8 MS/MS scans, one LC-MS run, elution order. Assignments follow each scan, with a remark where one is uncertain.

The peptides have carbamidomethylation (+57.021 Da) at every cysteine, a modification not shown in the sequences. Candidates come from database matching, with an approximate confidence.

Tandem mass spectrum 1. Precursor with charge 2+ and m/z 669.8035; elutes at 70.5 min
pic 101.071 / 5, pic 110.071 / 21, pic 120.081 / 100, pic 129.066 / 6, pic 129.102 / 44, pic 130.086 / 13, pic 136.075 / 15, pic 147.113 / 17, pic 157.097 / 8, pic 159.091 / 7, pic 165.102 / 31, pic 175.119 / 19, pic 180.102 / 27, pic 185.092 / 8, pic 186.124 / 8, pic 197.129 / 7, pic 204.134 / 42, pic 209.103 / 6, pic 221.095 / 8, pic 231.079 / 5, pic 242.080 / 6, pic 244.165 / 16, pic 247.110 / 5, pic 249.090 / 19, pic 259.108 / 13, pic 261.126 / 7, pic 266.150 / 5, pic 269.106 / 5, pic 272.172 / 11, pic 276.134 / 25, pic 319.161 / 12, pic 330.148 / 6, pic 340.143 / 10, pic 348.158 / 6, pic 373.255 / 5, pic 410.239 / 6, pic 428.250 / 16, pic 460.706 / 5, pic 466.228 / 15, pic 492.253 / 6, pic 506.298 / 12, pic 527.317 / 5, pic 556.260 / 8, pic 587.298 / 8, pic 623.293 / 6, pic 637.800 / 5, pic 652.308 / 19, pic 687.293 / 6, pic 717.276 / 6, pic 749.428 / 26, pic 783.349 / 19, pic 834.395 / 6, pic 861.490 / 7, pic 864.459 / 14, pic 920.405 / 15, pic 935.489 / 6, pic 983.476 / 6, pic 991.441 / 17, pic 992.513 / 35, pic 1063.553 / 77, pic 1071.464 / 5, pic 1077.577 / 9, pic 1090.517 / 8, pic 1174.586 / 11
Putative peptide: M(ox)TVAHMWFDGK 99%
Monoisotopic mass: 1337.5897 Da
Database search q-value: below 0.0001
Residues whose order the peaks leave open: M1-T2
Labelled peaks: imm F = 120.081, y1-H2O = 129.102, y2 = 204.134, imm H = 110.071, y5 = 652.308, b2 = 249.090, y6 = 783.349, y1 = 147.113, y8 = 991.441, y7 = 920.405, y4 = 466.228, y1-NH3 = 130.086, y3 = 319.161, int(AHM) = 340.143, y2-H2O = 186.124, a2 = 221.095, y9 = 1090.517, b2-CH4SO = 185.092, imm W = 159.091, b3-H2O = 330.148, b6 = 687.293, b3 = 348.158, b5-CH4SO = 492.253, b6-CH4SO = 623.293, y7 2+ = 460.706, b2-H2O = 231.079, b9-CH4SO = 1071.464, precursor-CH4SO 2+ = 637.800

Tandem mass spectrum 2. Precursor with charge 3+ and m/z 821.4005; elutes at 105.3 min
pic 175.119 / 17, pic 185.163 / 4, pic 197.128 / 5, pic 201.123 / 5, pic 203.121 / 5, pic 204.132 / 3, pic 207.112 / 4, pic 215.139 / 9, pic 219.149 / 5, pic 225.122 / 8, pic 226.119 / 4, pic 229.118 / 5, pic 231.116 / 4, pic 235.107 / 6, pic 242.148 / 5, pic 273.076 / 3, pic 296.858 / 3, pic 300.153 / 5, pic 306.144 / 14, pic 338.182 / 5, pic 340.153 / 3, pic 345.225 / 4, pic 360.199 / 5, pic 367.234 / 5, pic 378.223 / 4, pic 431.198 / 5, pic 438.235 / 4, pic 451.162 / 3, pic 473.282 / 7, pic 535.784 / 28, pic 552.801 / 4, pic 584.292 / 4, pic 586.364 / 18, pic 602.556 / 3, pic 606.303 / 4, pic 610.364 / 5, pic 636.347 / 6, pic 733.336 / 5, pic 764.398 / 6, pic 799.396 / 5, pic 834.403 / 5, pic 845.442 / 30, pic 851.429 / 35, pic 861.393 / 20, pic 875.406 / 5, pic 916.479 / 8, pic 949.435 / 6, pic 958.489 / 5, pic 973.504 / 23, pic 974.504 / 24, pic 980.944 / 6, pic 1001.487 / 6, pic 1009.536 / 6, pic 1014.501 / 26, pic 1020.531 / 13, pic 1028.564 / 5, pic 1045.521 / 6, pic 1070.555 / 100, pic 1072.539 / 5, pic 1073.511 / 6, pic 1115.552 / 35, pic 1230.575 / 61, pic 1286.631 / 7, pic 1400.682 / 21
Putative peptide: MVAGTCIGAIAMSEPGAGSDLQGIR 99%
Monoisotopic mass: 2461.1764 Da
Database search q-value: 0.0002
Residues whose order the peaks leave open: M1-V2, A3-I7, G8-A9, I10-A11, S13-E14, G18-D20, G23-I24
Labelled peaks: y11 = 1070.555, y8 = 845.442, y11 2+ = 535.784, y10 isotope = 974.504, y10 = 973.504, b9 = 861.393, y5 = 586.364, y1 = 175.119, y9 = 916.479, y13 = 1286.631, y4 = 473.282, b11 = 1045.521, int(IGA) = 242.148, a2 = 203.121, b7 = 733.336, b2 = 231.116, int(PGA) = 226.119, y3 = 345.225

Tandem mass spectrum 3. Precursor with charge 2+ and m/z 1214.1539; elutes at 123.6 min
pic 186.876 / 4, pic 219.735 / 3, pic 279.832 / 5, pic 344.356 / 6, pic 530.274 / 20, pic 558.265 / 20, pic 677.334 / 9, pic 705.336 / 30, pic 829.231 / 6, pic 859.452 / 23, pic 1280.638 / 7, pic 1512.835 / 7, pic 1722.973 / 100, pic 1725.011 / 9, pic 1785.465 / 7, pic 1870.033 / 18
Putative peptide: SVYAHFPINVVLLDNGTAVEIR 60%
Labelled peaks: y16 = 1722.973, b6 = 705.336, y8 = 859.452, a5 = 530.274, b5 = 558.265, y17 = 1870.033, a6 = 677.334, y14 = 1512.835

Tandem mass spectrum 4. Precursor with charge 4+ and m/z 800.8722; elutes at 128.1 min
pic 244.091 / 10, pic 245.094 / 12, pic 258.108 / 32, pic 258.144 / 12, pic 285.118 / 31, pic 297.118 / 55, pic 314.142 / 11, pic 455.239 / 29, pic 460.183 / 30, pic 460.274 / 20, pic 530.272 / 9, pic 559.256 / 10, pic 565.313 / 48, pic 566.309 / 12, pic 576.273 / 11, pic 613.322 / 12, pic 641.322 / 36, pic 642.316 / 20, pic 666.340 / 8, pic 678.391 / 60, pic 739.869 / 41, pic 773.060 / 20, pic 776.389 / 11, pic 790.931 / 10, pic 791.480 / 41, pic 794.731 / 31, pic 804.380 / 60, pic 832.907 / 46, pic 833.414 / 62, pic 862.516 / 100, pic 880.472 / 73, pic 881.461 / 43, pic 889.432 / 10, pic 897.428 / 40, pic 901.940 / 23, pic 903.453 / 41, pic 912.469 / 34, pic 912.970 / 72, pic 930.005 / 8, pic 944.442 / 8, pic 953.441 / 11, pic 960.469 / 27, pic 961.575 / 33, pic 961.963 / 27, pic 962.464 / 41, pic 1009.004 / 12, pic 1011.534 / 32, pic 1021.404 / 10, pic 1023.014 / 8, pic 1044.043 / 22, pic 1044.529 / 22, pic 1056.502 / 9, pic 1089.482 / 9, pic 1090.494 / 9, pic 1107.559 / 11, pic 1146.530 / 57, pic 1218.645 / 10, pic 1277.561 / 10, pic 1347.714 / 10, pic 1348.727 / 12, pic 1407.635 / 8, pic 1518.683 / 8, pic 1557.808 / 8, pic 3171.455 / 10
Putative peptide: AFVHWYVGEGMEEGEFSEAREDLAALEK at M+1 85%; else AFVHWYVGEGMEEGEFAEAREDLASLEK at M+1 5%
Another sequence also explains some of the peaks.
Monoisotopic mass: 3198.4604 Da
Residues whose order the peaks leave open: A1-H4, E9-G10, G14-E15, S17-A24, A25-K28
Labelled peaks (best match): y15 2+ isotope = 833.414, b6 = 804.380, b10 = 1146.530, y15 2+ = 832.907, y13 2+ = 739.869, b7 = 903.453, y16 2+ = 897.428, b5 = 641.322, b4 = 455.239, b8 = 960.469, y4 = 460.274, a5 = 613.322, y2-H2O = 258.144, a6 = 776.389, y17-NH3 2+ = 953.441, int(GEG) = 244.091, b11 = 1277.561, y12 2+ = 666.340

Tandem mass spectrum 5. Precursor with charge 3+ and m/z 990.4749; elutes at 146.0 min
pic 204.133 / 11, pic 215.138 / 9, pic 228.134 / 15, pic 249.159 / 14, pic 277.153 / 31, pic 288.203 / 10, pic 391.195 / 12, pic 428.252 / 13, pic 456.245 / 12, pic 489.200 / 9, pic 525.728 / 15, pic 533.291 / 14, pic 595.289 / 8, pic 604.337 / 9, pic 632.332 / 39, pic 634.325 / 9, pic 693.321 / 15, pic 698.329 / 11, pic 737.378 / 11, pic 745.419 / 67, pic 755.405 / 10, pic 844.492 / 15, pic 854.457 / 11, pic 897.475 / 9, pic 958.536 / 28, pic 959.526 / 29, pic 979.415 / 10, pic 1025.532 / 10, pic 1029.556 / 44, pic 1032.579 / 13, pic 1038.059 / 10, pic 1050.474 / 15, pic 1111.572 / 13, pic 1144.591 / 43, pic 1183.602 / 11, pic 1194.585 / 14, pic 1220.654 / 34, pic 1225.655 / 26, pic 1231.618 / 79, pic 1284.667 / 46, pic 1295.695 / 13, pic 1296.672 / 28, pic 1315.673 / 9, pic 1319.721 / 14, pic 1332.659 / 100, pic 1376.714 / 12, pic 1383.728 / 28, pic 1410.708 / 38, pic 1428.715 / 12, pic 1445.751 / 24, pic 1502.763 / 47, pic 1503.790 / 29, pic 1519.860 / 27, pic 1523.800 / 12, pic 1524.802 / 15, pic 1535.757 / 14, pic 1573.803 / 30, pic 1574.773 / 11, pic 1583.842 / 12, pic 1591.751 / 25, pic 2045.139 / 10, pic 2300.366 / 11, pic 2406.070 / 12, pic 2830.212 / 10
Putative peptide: IYNLNDDMACSVAGITSDANVLTNELR 99%
Monoisotopic mass: 2968.3906 Da
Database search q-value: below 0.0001
Residues whose order the peaks leave open: I1-Y2, L4-M8, C10-V12, T23-E25, L26-R27
Labelled peaks: y12 = 1332.659, y11 = 1231.618, y6 = 745.419, y14 = 1502.763, y9 = 1029.556, y10 = 1144.591, y5 = 632.332, b2 = 277.153, y15 = 1573.803, y8 = 958.536, y13 = 1445.751, int(NL) = 228.134, b9 = 1050.474, y7 = 844.492, a2 = 249.159, b3 = 391.195, y13-NH3 = 1428.715, b8 = 979.415, y2 = 288.203, int(IT) = 215.138

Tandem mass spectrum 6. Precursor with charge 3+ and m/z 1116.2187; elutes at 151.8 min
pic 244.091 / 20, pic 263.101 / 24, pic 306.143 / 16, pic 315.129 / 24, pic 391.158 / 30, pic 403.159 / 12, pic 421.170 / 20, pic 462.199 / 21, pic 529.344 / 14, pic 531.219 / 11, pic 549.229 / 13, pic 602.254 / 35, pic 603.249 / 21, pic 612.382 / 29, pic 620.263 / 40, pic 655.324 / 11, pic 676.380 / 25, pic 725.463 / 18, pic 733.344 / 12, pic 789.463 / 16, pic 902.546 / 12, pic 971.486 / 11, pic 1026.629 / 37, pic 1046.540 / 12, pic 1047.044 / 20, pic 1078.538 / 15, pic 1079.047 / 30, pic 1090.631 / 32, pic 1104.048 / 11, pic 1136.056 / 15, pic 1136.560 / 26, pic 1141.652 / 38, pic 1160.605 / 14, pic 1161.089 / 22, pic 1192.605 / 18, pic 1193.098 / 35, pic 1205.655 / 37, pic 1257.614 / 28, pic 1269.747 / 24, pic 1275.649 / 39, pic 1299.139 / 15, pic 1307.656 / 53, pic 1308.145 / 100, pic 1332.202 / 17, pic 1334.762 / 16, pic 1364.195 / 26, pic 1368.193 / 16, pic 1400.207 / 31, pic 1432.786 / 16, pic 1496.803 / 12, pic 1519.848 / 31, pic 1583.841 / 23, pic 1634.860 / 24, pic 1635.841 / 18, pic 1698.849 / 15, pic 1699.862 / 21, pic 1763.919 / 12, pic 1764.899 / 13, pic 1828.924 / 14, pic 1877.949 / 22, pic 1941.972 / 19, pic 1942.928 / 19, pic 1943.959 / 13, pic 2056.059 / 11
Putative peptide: SAFDQAITELDTLNEDSYKDSTLIM(ox)QLLR 99%
Monoisotopic mass: 3345.6286 Da
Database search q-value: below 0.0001
Residues whose order the peaks leave open: S1-F3, T8-E9, T12-L13, N14-E15, Y18-K19, S21-T22, Q26-R29
Labelled peaks: y22 2+ = 1307.656, b6 = 620.263, y22-CH4SO 2+ = 1275.649, y10-CH4SO = 1141.652, y10 = 1205.655, y9-CH4SO = 1026.629, b6-H2O = 602.254, y20 2+ isotope = 1193.098, y9 = 1090.631, y13-CH4SO = 1519.848, int(FDQ) = 391.158, y18 2+ isotope = 1079.047, y5-CH4SO = 612.382, y23 2+ = 1364.195, y19 2+ isotope = 1136.560, y5 = 676.380, y14-CH4SO = 1634.860, int(DQA) = 315.129, y11-CH4SO = 1269.747, y13 = 1583.841, y16-CH4SO = 1877.949, y14 isotope = 1699.862, int(AFDQ) = 462.199, b6-NH3 = 603.249, b4 = 421.170, y18-CH4SO 2+ isotope = 1047.044, y16 = 1941.972, y20 2+ = 1192.605, y6-CH4SO = 725.463, y6 = 789.463, b3 = 306.143, y14 = 1698.849, y18 2+ = 1078.538, y22-NH3 2+ = 1299.139, y19 2+ = 1136.056, y20-CH4SO 2+ = 1160.605, y4 = 529.344, b5 = 549.229, y15-CH4SO = 1763.919, b7 = 733.344, y18-CH4SO 2+ = 1046.540, y12 = 1496.803, y7 = 902.546, b4-H2O = 403.159, y16 2+ = 971.486, b5-H2O = 531.219

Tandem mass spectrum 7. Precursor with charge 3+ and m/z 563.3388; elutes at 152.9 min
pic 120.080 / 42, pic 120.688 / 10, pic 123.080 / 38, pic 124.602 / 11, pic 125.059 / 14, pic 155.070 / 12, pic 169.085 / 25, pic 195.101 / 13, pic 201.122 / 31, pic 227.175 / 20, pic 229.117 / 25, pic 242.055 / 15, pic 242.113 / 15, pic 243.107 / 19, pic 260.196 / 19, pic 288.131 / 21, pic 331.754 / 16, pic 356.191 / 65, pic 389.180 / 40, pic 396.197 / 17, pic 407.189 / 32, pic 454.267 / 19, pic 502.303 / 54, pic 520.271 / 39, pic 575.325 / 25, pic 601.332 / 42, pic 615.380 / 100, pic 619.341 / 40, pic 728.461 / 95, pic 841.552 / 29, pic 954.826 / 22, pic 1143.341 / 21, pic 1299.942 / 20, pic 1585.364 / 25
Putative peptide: TGTFIVIDIILNQIK 99%
Monoisotopic mass: 1686.9920 Da
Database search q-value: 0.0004
Residues whose order the peaks leave open: T1-F4, I7-D8, N12-Q13, I14-K15
Labelled peaks: y5 = 615.380, y6 = 728.461, int(LNQ) = 356.191, y4 = 502.303, imm F = 120.080, b6-H2O = 601.332, b4-H2O = 389.180, b6 = 619.341, b5 = 520.271, b4 = 407.189, int(ID-CO) = 201.122, y7 = 841.552, int(ID) = 229.117, int(II) = 227.175, int(NQ) = 243.107, y2 = 260.196, b3-H2O = 242.113

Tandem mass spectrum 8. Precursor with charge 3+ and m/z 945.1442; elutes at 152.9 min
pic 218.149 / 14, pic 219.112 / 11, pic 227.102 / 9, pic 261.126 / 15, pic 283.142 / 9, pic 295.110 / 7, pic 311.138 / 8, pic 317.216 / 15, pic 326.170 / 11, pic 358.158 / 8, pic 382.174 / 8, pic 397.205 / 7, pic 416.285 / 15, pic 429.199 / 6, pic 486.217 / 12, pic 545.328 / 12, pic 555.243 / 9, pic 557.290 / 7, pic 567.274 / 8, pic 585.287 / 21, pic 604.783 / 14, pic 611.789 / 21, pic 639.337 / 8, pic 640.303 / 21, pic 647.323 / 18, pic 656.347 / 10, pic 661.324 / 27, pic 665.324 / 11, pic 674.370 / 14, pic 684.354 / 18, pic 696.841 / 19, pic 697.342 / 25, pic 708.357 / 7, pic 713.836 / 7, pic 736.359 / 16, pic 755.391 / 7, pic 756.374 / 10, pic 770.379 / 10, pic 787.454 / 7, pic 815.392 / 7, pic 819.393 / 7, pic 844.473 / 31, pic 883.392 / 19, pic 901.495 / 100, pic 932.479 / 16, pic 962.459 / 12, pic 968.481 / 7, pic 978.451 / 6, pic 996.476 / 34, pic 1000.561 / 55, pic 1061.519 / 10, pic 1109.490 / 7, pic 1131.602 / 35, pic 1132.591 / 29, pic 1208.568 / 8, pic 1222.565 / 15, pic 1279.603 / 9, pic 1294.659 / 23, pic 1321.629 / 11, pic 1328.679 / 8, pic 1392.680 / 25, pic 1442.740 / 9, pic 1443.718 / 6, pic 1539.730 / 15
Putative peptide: IM(ox)AGELDHLPEVAFYMVGGIEEVVAK 99%
Monoisotopic mass: 2832.4078 Da
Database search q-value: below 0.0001
Residues whose order the peaks leave open: I1-M2, A3-H8, P10-E11, A25-K26
Labelled peaks: y9 = 901.495, y10 = 1000.561, y11 = 1131.602, b9 = 996.476, y8 = 844.473, b12 2+ = 661.324, b13 2+ isotope = 697.342, b13 = 1392.680, y12 = 1294.659, b11 2+ = 611.789, b13 2+ = 696.841, b8 = 883.392, b9-CH4SO = 932.479, y3 = 317.216, b2 = 261.126, b14 = 1539.730, b11 = 1222.565, y4 = 416.285, y6 = 674.370, y2 = 218.149, y5 = 545.328, int(PEV) = 326.170, int(AF) = 219.112, b12 = 1321.629, b14 2+ = 770.379, int(PE) = 227.102, int(FY-CO) = 283.142, int(FY) = 311.138, b13-CH4SO = 1328.679, int(ELD) = 358.158, int(AFY) = 382.174, a9 = 968.481, y7 = 787.454, int(PEVA) = 397.205, b8-CH4SO = 819.393, int(YM) = 295.110, int(GIEE) = 429.199

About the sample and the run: Sample from Mytilus edulis. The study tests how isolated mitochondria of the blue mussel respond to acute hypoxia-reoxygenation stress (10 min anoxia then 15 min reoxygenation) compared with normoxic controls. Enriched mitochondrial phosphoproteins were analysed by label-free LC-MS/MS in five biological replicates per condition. Sample details: material: digestive gland mitochondria; extract: phosphoprotein enrichment; treatment: hypoxia-reoxygenation (10 min anoxia, 15 min reoxygenation). Proteins were cut into peptides with trypsin. MS instrument: Q Exactive.